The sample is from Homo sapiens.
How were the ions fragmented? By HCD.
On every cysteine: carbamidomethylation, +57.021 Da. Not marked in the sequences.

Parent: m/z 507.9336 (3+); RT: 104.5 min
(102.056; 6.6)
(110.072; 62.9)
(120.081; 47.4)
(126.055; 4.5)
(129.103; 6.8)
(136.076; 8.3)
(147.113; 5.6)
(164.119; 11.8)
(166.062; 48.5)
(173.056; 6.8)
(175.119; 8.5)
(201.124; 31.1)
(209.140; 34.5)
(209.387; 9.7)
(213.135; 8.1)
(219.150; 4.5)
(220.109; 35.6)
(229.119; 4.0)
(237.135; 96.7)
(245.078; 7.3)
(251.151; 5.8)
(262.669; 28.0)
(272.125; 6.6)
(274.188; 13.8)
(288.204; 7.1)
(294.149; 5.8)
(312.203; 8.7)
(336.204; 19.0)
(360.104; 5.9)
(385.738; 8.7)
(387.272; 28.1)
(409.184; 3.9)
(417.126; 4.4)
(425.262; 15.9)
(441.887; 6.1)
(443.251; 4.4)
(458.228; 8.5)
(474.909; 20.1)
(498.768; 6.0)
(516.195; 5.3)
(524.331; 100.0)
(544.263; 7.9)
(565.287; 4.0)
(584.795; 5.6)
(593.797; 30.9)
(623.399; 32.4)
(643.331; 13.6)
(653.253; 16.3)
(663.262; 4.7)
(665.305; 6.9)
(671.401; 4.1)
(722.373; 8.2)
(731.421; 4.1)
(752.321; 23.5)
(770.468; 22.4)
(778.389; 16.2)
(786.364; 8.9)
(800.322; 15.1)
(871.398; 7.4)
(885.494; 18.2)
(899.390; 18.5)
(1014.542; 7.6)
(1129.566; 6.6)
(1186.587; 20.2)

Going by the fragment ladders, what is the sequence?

The neutral mass is 1520.779 Da for the 3+ precursor at m/z 507.9336.

The y series goes from the C-terminus, and its starting value is water plus a proton (19.018):
y2 274.188: +255.170 = a gap, perhaps R + V
y3 387.272: +113.084 = L/I
y4 524.331: +137.059 = H
y5 623.399: +99.068 = V
y6 770.468: +147.069 = F
y7 885.494: +115.026 = D
y8 1014.542: +129.048 = E
y9 1129.566: +115.024 = D
y10 1186.587: +57.021 = G
Last y ion to whole peptide (MH+): 335.20 = residues not identified by this step

From a start of one proton (1.007), the b ions read from the N-terminal end:
b2 237.135: +236.128 = a gap, perhaps H + V
b3 336.204: +99.069 = V
b? 752.321: +416.117 = residues not identified by this step
b? 899.390: +147.069 = F

Partial sequence: [236.128]VGDEDFVHL[255.170]. I and L are not distinguished.

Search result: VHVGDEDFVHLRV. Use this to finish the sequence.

236.128: VH, 236.127 by calculation
255.170: RV, 255.170 by calculation
Peptide mass: 1520.774 Da (calculated).

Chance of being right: 99%
Peak assignments: 274.188 [y2 +RV] | 387.272 [y3 +L] | 524.331 [y4 +H] | 262.669 [y4++] | 623.399 [y5 +V] | 312.203 [y5++] | 770.468 [y6 +F] | 385.738 [y6++] | 885.494 [y7 +D] | 443.251 [y7++] | 1014.542 [y8 +E] | 1129.566 [y9 +D] | 565.287 [y9++] | 1186.587 [y10 +G] | 593.797 [y10++] | 643.331 [y11++ +V] | 474.909 [y12+++ +H] | 237.135 [b2 +VH] | 336.204 [b3 +V] | 752.321 [b7] | 899.390 [b8 +F] | 498.768 [y8-H2O++] | 584.795 [y10-H2O++] | 209.140 [a2] | 871.398 [a8] | 173.056 [int. GD] | 245.078 [int. DE] | 251.151 [int. HL] | 272.125 [int. VGD] | 360.104 [int. DED] | 409.184 [int. HVGD] | 417.126 [int. GDED] | 102.056 [immonium E] | 110.072 [immonium H] | 120.081 [immonium F]